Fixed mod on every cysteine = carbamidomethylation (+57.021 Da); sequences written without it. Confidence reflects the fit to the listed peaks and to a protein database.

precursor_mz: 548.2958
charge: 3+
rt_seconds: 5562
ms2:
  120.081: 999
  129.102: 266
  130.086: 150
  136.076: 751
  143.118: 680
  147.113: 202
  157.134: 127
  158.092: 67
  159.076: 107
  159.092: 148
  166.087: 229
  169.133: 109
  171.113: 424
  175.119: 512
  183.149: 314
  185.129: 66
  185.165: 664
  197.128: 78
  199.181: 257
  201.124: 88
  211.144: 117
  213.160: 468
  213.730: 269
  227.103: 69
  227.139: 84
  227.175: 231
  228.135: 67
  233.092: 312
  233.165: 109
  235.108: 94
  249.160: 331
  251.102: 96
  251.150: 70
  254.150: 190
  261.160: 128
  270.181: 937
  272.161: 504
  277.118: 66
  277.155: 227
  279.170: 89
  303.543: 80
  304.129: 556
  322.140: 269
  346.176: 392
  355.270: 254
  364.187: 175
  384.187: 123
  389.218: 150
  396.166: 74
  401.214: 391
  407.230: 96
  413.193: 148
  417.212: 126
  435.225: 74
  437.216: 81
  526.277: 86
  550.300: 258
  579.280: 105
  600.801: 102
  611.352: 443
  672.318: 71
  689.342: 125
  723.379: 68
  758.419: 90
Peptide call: QFHIYPVFPIPER
Confidence: confident
Runners-up: none
Elemental formula: C81H115N19O18; Calculated monoisotopic mass: 1641.8667 Da; Error: -0.7 ppm; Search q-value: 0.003; Peptide ends: one end was not made by the enzyme; Order not fixed by the main ion series: Q1-H3, P6-V7, P9-I10, P11-E12
Peak labels: Imm-F 120.081, Imm-Y 136.076, y1-NH3 158.092, y1 175.119, y3-NH3 384.187, b3-NH3 396.166, y3 401.214, b3 413.193, b4 526.277, y9-H2O²⁺ 550.300, y5 611.352, b5-NH3 672.318, b5 689.342, y6 758.419

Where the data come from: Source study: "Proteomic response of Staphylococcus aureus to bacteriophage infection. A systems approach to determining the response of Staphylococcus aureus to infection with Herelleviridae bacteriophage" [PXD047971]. The analysed material came from Staphylococcus aureus. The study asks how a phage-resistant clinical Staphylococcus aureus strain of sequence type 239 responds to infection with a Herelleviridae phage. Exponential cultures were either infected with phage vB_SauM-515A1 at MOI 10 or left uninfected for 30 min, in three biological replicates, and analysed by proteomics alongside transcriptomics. Sample details: strain: SA191REV (sequence type 239); material: cells; medium: LB. Digest: trypsin. Spectra from Q Exactive HF.